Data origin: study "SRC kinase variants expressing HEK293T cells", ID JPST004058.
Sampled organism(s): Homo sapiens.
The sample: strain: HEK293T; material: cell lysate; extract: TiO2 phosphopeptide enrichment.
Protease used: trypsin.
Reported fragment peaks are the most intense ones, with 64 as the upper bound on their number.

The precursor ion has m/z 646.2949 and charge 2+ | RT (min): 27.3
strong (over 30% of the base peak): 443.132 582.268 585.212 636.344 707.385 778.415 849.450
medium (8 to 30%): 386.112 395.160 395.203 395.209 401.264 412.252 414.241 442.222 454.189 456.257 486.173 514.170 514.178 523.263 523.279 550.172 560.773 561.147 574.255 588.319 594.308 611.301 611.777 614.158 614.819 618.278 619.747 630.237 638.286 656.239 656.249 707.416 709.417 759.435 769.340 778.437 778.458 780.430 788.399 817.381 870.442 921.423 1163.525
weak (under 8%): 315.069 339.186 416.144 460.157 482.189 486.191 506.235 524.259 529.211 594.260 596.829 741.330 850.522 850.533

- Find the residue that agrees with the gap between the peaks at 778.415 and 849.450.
  Gap: 71.035 | Match: alanine (A) | Residue mass: 71.037

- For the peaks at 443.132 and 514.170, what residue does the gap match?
  Delta = 71.038; match: alanine (A) (residue mass 71.037).

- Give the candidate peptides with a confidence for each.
  AGAY[Phospho]AAALQGYR
Match confidence: very strong

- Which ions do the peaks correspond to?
  y3: 395.203
y4: 523.263
y5: 636.344
y6: 707.385
y7: 778.415
y8: 849.450
y10: 1163.525
y10++: 582.268
b4: 443.132
b5: 514.170
b6: 585.212
b7: 656.249
b8: 769.340
y4-NH3: 506.235
a5: 486.173
a8: 741.330
AY[Phospho]A internal: 386.112